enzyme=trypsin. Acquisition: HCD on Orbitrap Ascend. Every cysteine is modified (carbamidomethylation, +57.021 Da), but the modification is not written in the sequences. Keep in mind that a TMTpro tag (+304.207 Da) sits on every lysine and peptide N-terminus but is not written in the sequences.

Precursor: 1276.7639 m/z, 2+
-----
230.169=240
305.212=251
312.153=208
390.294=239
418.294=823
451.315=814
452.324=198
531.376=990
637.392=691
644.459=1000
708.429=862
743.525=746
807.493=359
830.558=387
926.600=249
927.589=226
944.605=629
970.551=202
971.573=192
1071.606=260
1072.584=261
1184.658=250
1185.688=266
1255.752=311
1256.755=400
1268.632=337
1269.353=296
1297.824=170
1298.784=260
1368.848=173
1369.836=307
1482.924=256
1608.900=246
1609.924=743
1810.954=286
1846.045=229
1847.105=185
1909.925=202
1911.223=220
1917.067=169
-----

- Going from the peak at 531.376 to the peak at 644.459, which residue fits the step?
  A difference of 113.083 is observed; it matches leucine or isoleucine (L/I), residue mass 113.084.

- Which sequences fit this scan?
  1. LLIVSNPVDILTYVAWK - 98%

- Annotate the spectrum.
  305.212 (tag ion), 312.153 (internal PVD), 418.294 (b1), 451.315 (y1), 531.376 (b2), 637.392 (y2), 644.459 (b3), 708.429 (y3), 743.525 (b4), 807.493 (y4), 830.558 (b5), 944.605 (b6), 970.551 (y5), 1071.606 (y6), 1255.752 (b9), 1256.755 (b9 isotope), 1608.900 (y11)

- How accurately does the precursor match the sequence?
  Taking 1276.7710 as the calculated m/z, the error equals -5.6 ppm.

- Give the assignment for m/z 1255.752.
  The peak at m/z 1255.752 is b9: the first 9 residues (LLIVSNPVD), charge 1+.

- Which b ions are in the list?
  b1, b2, b3, b4, b5, b6 and b9.